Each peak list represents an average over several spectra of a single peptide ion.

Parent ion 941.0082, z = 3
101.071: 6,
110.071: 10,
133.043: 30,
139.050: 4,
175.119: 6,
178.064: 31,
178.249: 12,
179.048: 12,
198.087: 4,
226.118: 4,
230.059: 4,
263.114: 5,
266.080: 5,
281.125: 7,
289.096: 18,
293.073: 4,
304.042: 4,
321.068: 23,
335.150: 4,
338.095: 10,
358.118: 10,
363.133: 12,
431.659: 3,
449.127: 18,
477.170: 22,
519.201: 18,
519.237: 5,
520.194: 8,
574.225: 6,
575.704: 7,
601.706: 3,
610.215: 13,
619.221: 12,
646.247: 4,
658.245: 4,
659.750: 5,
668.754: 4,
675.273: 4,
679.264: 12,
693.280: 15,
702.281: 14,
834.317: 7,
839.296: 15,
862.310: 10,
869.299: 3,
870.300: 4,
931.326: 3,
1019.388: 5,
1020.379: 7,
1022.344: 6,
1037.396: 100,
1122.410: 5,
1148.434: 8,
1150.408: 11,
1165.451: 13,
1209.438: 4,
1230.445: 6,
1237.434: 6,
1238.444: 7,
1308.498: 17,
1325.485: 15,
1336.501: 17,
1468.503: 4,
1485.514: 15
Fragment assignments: y1 179.05, y2 266.08, y3 363.13, y4 519.24, y5 679.26, y6 839.30, y8 1037.40, y8(2+) 519.20, y9 1165.45, y10 1325.49, y11 1485.51, b2 321.07, b3 477.17, b4 574.23, b5 702.28, b6 862.31, b6(2+) 431.66, b7 1022.34, b8 1150.41, b8(2+) 575.70, b9 1237.43, b9(2+) 619.22, b10 1336.50, b10(2+) 668.75, y8-H2O 1019.39, y8-NH3 1020.38, y9-NH3 1148.43, b9-H2O(2+) 610.22, b10-H2O(2+) 659.75, a1 133.04, a2 293.07, a6 834.32, a8 1122.41, a9 1209.44, a10 1308.50, internal PQ 226.12, internal QC[Carbamidomethyl] 289.10, internal QC[Carbamidomethyl]C[Carbamidomethyl] 449.13, internal PTC[Carbamidomethyl]C[Carbamidomethyl]R 675.27, Imm-Q 101.07, b9 13C 1238.44
First choice: C[Carbamidomethyl]C[Carbamidomethyl]RPQC[Carbamidomethyl]C[Carbamidomethyl]QSVC[Carbamidomethyl]C[Carbamidomethyl]QPTC[Carbamidomethyl]C[Carbamidomethyl]RPSC[Carbamidomethyl] (99%)
Modified residues: carbamidomethylation on C1, carbamidomethylation on C2, carbamidomethylation on C6, carbamidomethylation on C7, carbamidomethylation on C11, carbamidomethylation on C12, carbamidomethylation on C16, carbamidomethylation on C17 and carbamidomethylation on C21; Chemical formula: C102H169N39O37S9; Theoretical neutral mass: 2820.0028 Da; Order not shown by the fragments: P14-T15

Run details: The analysed material came from Homo sapiens. Peptide fragmentation: HCD.